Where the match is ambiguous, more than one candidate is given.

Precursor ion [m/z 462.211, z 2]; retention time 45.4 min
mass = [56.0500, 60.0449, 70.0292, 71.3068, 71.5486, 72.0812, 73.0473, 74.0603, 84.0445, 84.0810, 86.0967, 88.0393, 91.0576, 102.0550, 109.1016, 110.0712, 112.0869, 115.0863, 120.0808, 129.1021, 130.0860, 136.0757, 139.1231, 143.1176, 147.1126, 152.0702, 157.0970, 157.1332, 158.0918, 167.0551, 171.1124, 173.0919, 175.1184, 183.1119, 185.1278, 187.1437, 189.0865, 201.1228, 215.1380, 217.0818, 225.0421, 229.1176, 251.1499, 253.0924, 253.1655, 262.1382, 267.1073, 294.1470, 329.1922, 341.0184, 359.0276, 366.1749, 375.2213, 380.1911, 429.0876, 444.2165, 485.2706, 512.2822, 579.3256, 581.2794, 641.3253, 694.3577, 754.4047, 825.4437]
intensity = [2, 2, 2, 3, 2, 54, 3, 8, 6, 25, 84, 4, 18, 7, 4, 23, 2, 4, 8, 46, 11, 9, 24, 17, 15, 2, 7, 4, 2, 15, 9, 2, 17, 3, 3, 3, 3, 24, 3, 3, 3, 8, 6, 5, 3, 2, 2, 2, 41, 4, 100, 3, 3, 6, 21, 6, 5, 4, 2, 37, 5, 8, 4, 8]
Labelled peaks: 147.1126 (y1), 294.1470 (y2), 157.0970 (b1), 444.2165 (b4), 130.0860 (y1-NH3), 129.1021 (a1), 74.0603 (immonium T), 84.0810 (immonium K-NH3), 86.0967 (immonium L/I), 88.0393 (immonium D)
Peptide candidates:
1. [+43.0058]-LTDADAM[+15.9949]K (confidence 0.25)

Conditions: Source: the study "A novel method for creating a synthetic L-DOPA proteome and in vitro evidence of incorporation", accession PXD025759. Species: Homo sapiens. Recorded for this sample: strain: SH-SY5Y; material: cell lysate tryptic digest (pooled, untreated cells); treatment: tyrosinase conversion; dose: tyrosinase:peptide 2:1. The protein sample was treated with trypsin for digestion. The mass spectrometer was Q Exactive.